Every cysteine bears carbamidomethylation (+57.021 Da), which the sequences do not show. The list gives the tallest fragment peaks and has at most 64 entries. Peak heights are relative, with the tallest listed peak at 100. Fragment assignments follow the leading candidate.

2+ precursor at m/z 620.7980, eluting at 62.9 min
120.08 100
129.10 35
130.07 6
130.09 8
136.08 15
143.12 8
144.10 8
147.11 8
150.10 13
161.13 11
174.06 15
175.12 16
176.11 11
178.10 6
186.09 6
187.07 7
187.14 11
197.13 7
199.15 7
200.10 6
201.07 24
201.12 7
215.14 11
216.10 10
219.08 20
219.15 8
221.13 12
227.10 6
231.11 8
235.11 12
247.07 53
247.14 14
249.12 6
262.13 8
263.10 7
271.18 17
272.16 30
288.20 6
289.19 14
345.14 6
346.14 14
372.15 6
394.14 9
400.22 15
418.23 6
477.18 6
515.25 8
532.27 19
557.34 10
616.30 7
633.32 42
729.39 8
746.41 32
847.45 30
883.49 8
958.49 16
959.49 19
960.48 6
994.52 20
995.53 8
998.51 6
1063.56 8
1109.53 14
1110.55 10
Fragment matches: {"161.13": "y1 +K[Methyl]", "289.19": "y2 +Q", "418.23": "y3 +E", "532.27": "y4 +N", "633.32": "y5 +T", "746.41": "y6 +L", "847.45": "y7 +T", "994.52": "y8 +F", "1109.53": "y9 +D", "247.07": "b2 +MD", "394.14": "b3 +F", "143.12": "y1-H2O", "144.10": "y1-NH3", "271.18": "y2-H2O", "272.16": "y2-NH3", "400.22": "y3-H2O", "515.25": "y4-NH3", "616.30": "y5-NH3", "477.18": "b4-H2O", "219.08": "a2", "187.14": "internal TL-CO", "197.13": "internal TL-H2O", "215.14": "internal TL", "216.10": "internal TN", "221.13": "internal FT-CO", "231.11": "internal FT-H2O", "235.11": "internal DF-CO", "249.12": "internal FT", "263.10": "internal DF", "345.14": "internal TNE", "372.15": "internal NEQ", "120.08": "Imm-F"}
Possible identities:
1) MDFTLTNEQK[Methyl], probability 35%
2) another sequence or form, probability 65%
Observed mass: 1239.581 Da

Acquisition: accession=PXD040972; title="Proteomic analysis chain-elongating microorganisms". Recorded for this sample: organism: Clostridium kluyveri-dominated enrichment culture; material: cell pellet; medium: mineral medium. Proteins were cut into peptides with trypsin. These are HCD spectra acquired on Q Exactive.